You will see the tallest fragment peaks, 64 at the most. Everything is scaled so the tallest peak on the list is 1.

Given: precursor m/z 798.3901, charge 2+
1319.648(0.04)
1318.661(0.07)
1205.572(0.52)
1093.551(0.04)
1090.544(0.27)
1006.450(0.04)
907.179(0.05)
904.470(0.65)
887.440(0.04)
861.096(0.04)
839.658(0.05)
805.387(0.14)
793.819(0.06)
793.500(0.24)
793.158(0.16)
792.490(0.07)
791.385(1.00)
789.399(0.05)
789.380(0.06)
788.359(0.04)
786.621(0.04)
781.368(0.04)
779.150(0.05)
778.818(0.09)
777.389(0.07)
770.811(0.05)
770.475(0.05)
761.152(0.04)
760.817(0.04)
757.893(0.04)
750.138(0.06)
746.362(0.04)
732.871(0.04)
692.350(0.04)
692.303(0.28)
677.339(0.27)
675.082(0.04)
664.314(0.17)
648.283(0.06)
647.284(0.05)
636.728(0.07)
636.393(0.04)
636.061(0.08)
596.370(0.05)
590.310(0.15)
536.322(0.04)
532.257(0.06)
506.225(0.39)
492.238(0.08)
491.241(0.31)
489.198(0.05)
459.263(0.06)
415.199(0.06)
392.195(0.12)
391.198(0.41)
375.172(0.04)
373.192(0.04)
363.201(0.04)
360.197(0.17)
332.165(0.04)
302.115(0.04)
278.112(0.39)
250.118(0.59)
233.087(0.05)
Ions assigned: 360.197 = y3+, 491.241 = y4+, 590.310 = y5+, 677.339 = y6+, 791.385 = y7+, 904.470 = y8+, 1090.544 = y9+, 1205.572 = y10+, 1318.661 = y11+, 278.112 = b2+, 391.198 = b3+, 506.225 = b4+, 692.303 = b5+, 805.387 = b6+, 1006.450 = b8+, 887.440 = y8-NH3+, 373.192 = b3-H2O+, 489.198 = b4-NH3+, 788.359 = b6-NH3+, 250.118 = a2+, 363.201 = a3+, 777.389 = a6+, 789.380 = precursor-H2O++, 302.115 = int. DW, 415.199 = int. IDW
Top candidate: NYIDWINSVMARN
Match confidence: 99%
Molecular formula: C70H106N20O21S | Error: +5.9 ppm | Taxon: Mus musculus

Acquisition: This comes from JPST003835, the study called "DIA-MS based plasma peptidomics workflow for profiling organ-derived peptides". The sample originates from Mus musculus. Peptides analyzed as is, no protease digest. Acquisition was done on timsTOF HT.